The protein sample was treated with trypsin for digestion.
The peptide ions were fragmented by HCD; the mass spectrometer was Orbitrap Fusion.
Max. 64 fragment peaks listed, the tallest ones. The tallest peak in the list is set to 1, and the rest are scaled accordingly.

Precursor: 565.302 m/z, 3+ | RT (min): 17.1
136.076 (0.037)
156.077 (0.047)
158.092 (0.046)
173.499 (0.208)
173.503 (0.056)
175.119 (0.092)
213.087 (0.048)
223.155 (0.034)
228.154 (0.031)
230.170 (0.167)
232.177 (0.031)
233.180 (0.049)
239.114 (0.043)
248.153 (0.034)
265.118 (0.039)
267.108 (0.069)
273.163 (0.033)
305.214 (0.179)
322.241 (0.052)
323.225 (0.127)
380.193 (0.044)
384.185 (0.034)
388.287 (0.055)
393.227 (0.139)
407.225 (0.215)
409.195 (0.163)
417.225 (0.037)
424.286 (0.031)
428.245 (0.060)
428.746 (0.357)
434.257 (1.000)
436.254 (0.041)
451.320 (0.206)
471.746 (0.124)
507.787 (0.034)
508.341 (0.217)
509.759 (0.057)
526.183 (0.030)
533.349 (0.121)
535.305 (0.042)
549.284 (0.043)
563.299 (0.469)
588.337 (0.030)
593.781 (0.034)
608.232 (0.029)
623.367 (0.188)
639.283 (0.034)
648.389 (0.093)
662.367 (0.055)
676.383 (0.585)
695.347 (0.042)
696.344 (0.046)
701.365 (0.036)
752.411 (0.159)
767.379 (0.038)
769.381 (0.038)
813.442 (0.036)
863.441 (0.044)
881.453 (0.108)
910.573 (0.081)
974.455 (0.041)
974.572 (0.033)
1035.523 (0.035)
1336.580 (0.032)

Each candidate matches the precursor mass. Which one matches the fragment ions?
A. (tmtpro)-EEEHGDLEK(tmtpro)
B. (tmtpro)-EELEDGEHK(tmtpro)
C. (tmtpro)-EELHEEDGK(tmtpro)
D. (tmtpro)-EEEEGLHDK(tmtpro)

C ((tmtpro)-EELHEEDGK(tmtpro)). Matched b and y fragment ions: 3 for A, 5 for B, 13 for C and 3 for D.

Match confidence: very strong
Identified fragments: 451.320 [y1] | 508.341 [y2] | 623.367 [y3] | 752.411 [y4] | 881.453 [y5] | 509.759 [y6++] | 434.257 [b1] | 563.299 [b2] | 676.383 [b3] | 813.442 [b4] | 407.225 [b4++] | 471.746 [b5++] | 593.781 [b7++] | 863.441 [y5-H2O] | 535.305 [a2] | 648.389 [a3] | 239.114 [int HE-CO] | 267.108 [int HE] | 380.193 [int ELH] | 305.214 [intact tag]